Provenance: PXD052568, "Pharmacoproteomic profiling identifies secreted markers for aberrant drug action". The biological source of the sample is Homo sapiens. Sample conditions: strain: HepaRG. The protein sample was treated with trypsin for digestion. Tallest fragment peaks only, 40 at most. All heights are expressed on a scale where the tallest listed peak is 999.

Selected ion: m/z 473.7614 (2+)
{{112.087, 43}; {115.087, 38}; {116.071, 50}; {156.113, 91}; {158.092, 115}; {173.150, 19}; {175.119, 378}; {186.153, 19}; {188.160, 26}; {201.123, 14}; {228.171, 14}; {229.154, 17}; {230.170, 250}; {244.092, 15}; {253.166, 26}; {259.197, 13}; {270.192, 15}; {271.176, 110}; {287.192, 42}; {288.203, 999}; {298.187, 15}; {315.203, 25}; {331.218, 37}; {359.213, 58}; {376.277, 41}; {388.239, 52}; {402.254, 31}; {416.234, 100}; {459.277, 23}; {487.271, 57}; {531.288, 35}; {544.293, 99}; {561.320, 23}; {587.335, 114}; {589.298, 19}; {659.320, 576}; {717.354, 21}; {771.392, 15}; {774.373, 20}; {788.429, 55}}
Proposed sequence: [TMT6plex]-GEAGDLR
ID confidence: strong
Chemical formula: C36[13C]4H68N11[15N]O14
Theoretical neutral mass: 945.5082 Da
Mass error: -0.0 ppm
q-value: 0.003
Source protein: Caveolae-associated protein 1 (CAVIN1, Q6NZI2)
Protein positions: 356-362
Protein's organism: Homo sapiens
Order taken from the database: none
Fragment assignments:
{{112.087, 43} [imm. R-NH3]; {115.087, 38} [?]; {116.071, 50} [?]; {156.113, 91} [?]; {158.092, 115} [y1-NH3]; {173.150, 19} [?]; {175.119, 378} [y1]; {186.153, 19} [?]; {188.160, 26} [?]; {201.123, 14} [?]; {228.171, 14} [?]; {229.154, 17} [?]; {230.170, 250} [cleaved tag]; {244.092, 15} [internal AGD]; {253.166, 26} [?]; {259.197, 13} [a1]; {270.192, 15} [y2-H2O]; {271.176, 110} [y2-NH3]; {287.192, 42} [b1]; {288.203, 999} [y2]; {298.187, 15} [?]; {315.203, 25} [?]; {331.218, 37} [?]; {359.213, 58} [?]; {376.277, 41} [?]; {388.239, 52} [a2]; {402.254, 31} [?]; {416.234, 100} [b2]; {459.277, 23} [a3]; {487.271, 57} [b3]; {531.288, 35} [y5]; {544.293, 99} [b4]; {561.320, 23} [?]; {587.335, 114} [?]; {589.298, 19} [?]; {659.320, 576} [b5]; {717.354, 21} [?]; {771.392, 15} [?]; {774.373, 20} [?]; {788.429, 55} [?]}